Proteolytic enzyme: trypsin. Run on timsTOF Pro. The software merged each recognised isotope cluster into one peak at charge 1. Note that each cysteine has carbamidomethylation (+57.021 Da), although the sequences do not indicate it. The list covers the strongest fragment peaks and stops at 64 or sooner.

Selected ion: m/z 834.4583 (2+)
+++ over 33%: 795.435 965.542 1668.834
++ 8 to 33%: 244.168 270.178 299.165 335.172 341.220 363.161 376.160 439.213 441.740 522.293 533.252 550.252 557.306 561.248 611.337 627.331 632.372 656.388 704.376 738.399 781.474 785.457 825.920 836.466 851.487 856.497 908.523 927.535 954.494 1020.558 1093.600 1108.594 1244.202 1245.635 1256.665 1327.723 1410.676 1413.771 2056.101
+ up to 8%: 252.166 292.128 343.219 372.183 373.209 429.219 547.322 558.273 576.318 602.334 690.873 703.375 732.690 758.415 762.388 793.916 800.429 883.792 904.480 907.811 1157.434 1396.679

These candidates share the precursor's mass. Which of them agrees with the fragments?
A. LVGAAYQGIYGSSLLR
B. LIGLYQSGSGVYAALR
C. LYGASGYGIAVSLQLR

A, sequence LVGAAYQGIYGSSLLR.

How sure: 99%
Explained peaks:
  632.372 y6
  795.435 y7
  908.523 y8
  965.542 y9
  1093.600 y10
  1256.665 y11
  270.178 b3
  341.220 b4
  703.375 b7
  690.873 y13-H2O(2+)
  252.166 b3-H2O
  557.306 b6-H2O